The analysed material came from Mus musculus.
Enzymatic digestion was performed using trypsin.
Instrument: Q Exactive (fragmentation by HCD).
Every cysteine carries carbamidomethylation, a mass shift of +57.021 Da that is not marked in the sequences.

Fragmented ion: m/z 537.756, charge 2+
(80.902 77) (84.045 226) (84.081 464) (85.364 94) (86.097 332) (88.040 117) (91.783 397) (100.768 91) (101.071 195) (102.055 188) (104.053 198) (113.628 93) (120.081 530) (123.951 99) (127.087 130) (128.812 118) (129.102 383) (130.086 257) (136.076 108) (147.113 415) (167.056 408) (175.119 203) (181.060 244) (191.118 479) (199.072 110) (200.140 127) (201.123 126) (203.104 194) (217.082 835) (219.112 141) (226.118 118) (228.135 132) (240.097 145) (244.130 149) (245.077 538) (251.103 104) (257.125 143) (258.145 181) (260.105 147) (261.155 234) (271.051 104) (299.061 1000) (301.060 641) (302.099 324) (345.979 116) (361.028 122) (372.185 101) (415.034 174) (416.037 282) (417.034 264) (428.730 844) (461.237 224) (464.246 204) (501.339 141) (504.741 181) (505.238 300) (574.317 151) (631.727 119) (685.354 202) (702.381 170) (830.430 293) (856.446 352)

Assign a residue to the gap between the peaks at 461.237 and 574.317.
Here the gap is 113.080, a match for leucine or isoleucine (L/I) with its residue mass of 113.084.

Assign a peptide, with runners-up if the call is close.
- DEGAQLAENK (99%)

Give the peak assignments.
84.045 [imm E-H2O], 84.081 [imm K-NH3], 86.097 [imm L/I], 88.040 [a_1], 101.071 [imm Q], 102.055 [imm E], 129.102 [y_1-H2O], 130.086 [y_1-NH3], 147.113 [y_1], 217.082 [a_2], 244.130 [y_2-NH3], 245.077 [b_2], 257.125 [GAQ internal], 261.155 [y_2], 302.099 [b_3], 372.185 [y_3-H2O], 461.237 [y_4], 574.317 [y_5], 685.354 [y_6-NH3], 702.381 [y_6], 830.430 [y_8]

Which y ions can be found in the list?
y1, y2, y4, y5, y6 and y8.

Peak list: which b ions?
b2 and b3.

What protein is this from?
Tetratricopeptide repeat protein 33 (Ttc33, Q9D6K7), residues 64 to 73.